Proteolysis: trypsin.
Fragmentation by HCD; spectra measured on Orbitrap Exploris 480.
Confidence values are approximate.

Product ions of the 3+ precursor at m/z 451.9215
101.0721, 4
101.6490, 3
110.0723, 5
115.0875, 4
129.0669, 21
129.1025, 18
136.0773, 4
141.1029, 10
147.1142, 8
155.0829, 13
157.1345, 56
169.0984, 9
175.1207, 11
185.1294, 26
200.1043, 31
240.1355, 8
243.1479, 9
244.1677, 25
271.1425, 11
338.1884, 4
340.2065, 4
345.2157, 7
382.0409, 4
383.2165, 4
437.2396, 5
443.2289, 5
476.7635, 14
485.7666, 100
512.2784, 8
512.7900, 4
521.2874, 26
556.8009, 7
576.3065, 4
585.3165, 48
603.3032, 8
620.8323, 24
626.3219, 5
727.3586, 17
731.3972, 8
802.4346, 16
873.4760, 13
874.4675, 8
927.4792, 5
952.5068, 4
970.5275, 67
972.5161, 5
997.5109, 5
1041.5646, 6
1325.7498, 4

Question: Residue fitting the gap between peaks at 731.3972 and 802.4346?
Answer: gap=71.0374; residue=alanine (A); residue mass=71.0371

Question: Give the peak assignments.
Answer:
147.1142 → y1 +K
244.1677 → y2 +P
345.2157 → y3 +T
603.3032 → y5 +EE
731.3972 → y6 +K
802.4346 → y7 +A
873.4760 → y8 +A
437.2396 → y8 2+
970.5275 → y9 +P
485.7666 → y9 2+
1041.5646 → y10 +A
521.2874 → y10 2+
556.8009 → y11 2+ +A
585.3165 → y12 2+ +G
620.8323 → y13 2+ +A
185.1294 → b2 +LA
129.1025 → y1-H2O
952.5068 → y9-H2O
476.7635 → y9-H2O 2+
512.2784 → y10-H2O 2+
576.3065 → y12-H2O 2+
157.1345 → a2
101.0721 → int AG-CO
129.0669 → int AG
141.1029 → int AP-CO
169.0984 → int AP
200.1043 → int AGA
240.1355 → int AAP
271.1425 → int AGAA
626.3219 → int PAAKEE

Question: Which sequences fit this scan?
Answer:
  LAGAAPAAKEETPK [firm, 99%]

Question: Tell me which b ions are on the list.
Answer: b2.

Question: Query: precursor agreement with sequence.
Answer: Against the calculated m/z of 451.9173, the error is +9.4 ppm.

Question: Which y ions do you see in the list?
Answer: y1, y2, y3, y5, y6, y7, y8, y9, y10, y11, y12 and y13.